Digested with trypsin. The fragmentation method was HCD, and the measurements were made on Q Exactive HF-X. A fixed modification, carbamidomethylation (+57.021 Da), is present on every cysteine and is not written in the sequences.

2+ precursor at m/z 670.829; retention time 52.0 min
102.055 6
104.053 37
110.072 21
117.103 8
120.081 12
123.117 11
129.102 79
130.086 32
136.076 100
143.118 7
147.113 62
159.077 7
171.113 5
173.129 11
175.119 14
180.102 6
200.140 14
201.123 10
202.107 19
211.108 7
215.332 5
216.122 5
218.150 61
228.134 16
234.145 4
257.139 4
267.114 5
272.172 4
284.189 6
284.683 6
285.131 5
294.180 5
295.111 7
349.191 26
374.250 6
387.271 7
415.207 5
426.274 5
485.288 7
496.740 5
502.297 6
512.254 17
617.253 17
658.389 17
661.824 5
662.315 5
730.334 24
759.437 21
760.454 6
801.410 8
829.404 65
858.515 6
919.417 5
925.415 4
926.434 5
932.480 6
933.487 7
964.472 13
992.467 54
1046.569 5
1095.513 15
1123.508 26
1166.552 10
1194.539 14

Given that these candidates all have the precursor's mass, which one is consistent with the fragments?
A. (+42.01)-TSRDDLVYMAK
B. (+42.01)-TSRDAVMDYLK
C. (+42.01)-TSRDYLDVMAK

A: (+42.01)-TSRDDLVYMAK.

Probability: 99%
Peaks accounted for:
104.053  immonium M
129.102  y1-H2O
130.086  y1-NH3
136.076  immonium Y
147.113  y1
200.140  y2-H2O
201.123  y2-NH3
218.150  y2
267.114  int YM-CO
295.111  int YM
349.191  y3
415.207  b7++
496.740  b8++
512.254  y4
617.253  b5
661.824  parent-H2O++
662.315  parent-NH3++
730.334  b6
801.410  a7
829.404  b7
964.472  a8
992.467  b8
1095.513  a9
1123.508  b9
1166.552  a10
1194.539  b10